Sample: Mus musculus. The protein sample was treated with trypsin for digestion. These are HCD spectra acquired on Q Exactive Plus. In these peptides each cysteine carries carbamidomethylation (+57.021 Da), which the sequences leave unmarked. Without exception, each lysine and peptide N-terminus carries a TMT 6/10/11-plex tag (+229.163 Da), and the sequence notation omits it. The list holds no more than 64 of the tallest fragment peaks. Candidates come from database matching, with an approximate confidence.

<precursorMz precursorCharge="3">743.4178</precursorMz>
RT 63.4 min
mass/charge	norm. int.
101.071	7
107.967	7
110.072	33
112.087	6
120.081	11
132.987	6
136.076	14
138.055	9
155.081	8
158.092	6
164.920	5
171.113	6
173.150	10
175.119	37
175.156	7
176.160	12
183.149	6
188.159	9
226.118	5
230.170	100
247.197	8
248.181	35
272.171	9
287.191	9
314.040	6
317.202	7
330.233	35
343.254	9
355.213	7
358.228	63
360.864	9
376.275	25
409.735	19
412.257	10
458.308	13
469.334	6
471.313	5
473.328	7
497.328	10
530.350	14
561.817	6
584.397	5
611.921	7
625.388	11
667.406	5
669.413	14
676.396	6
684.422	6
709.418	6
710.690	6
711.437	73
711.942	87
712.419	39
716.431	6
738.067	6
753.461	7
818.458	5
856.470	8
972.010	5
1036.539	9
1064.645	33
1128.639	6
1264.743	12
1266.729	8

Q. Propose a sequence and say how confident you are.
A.
1) QLTHIYHYYIHGPK [secure, 99%]

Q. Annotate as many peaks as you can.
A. 101.071 -> imm Q | 110.072 -> imm H | 136.076 -> imm Y | 230.170 -> whole tag | 330.233 -> a1 | 355.213 -> b4(2+) | 358.228 -> b1 | 376.275 -> y1 | 471.313 -> b2 | 473.328 -> y2 | 530.350 -> y3 | 561.817 -> b7(2+) | 667.406 -> y4 | 709.418 -> b4

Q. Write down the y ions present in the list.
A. y1, y2, y3 and y4.

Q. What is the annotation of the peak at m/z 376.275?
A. That's y1 at m/z 376.275, in other words the last residue (K), charge 1+.

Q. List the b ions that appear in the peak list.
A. b1, b2, b4 and b7.